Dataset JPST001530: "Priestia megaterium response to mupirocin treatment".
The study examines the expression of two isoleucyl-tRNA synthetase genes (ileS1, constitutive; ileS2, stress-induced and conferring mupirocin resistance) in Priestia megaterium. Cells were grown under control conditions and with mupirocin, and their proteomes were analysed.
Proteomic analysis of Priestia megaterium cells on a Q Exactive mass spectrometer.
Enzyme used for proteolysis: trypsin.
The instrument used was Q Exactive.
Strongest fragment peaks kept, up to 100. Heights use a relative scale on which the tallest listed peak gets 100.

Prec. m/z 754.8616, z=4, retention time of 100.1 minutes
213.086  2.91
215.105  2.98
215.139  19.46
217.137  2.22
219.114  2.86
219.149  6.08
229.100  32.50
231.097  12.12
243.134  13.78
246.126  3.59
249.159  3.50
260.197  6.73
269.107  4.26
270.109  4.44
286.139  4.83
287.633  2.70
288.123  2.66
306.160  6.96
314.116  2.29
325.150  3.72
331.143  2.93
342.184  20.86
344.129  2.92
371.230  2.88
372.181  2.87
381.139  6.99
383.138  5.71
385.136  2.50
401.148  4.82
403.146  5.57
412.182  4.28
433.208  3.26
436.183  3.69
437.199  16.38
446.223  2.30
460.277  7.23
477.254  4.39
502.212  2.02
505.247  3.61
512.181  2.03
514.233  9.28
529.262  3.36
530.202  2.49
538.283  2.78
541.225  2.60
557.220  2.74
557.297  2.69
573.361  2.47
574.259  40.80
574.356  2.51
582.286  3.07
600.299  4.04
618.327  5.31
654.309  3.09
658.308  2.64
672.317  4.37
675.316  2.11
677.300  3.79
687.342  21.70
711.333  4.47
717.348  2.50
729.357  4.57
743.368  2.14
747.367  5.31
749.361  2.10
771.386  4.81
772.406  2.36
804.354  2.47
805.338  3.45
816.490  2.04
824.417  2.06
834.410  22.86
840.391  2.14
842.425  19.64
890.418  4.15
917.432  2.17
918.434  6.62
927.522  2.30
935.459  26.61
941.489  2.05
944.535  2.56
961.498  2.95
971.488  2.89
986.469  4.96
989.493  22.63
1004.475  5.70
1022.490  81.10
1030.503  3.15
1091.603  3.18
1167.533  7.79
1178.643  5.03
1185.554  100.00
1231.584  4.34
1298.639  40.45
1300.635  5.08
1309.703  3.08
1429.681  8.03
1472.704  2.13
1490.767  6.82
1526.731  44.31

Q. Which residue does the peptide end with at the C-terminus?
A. Arginine (R)

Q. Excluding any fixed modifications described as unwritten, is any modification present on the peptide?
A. No reportable modification.

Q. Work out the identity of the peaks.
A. 306.160 (y2); 437.199 (y3); 574.259 (y4); 287.633 (y4^2); 687.342 (y5); 834.410 (y6); 935.459 (y7); 1022.490 (y8); 1185.554 (y9); 1298.639 (y10); 1429.681 (y11); 1526.731 (y12); 243.134 (b2); 557.297 (b5); 672.317 (b6); 771.386 (b7); 842.425 (b8); 989.493 (b9); 918.434 (y7-NH3); 1004.475 (y8-H2O); 1167.533 (y9-H2O); 654.309 (b6-H2O); 824.417 (b8-H2O); 971.488 (b9-H2O); 1300.635 (b12-H2O); 215.139 (a2); 961.498 (a9); 213.086 (internal-DP); 219.114 (internal-AF); 229.100 (internal-PM); 231.097 (internal-TE); 269.107 (internal-HM); 270.109 (internal-GDP); 286.139 (internal-DVA); 342.184 (internal-PML); 344.129 (internal-DPM); 401.148 (internal-GDPM); 403.146 (internal-TEGD); 433.208 (internal-DVAF); 505.247 (internal-PMLY); 529.262 (internal-FIHM)

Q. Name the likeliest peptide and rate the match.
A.
1) LEEGKDVAFVTEGDPMLYSTFIHMMR: 99%

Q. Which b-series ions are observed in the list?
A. b2, b5, b6, b7, b8 and b9.

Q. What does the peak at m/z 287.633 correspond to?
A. The identity of the m/z 287.633 peak is y4^2: the last 4 residues (HMMR), charge 2+.

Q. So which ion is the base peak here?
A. At m/z 1185.554 the ion is y9, which denotes the last 9 residues (YSTFIHMMR), charge 1+.

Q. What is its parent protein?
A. Precorrin-2 C(20)-methyltransferase (cobI, A0A0B6ALY4), residues 89 to 114.